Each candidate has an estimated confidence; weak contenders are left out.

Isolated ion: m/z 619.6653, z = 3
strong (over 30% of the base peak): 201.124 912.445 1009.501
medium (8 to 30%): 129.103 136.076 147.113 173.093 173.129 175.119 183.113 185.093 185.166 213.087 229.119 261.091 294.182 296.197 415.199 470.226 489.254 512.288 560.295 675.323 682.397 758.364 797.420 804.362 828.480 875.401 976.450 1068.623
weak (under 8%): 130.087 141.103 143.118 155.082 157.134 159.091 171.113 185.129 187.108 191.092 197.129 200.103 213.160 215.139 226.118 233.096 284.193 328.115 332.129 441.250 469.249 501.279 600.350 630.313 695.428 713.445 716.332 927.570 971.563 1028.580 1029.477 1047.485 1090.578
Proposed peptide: VTLIGVGGIATAEDAWQR [0.99]
Modifications: none; Chemical formula: C82H133N23O26; Share of listed intensity explained: 28%; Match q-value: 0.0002; Source protein: Dihydroorotate dehydrogenase (quinone) (pyrD, A0ABY3ZBJ7); Organism: Streptomyces rimosus; Neutral mass: 1855.974 Da
Fragment annotation:
159.091: imm. W
173.129: a(2)
175.119: y(1)
183.113: b(2)-H2O
201.124: b(2)
296.197: b(3)-H2O
489.254: y(3)
560.295: y(4)
675.323: y(5)
804.362: y(6)
875.401: y(7)
976.450: y(8)
1029.477: y(9)-H2O
1047.485: y(9)

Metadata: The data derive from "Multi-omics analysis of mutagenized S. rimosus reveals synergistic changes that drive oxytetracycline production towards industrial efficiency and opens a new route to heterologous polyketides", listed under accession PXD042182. The sample is from Streptomyces rimosus subsp. rimosus. Experimental condition: material: cells. Proteins were cut into peptides with trypsin. The instrument used was Q Exactive HF. Where isotope peaks gave a fragment's charge, it was converted to its singly charged m/z.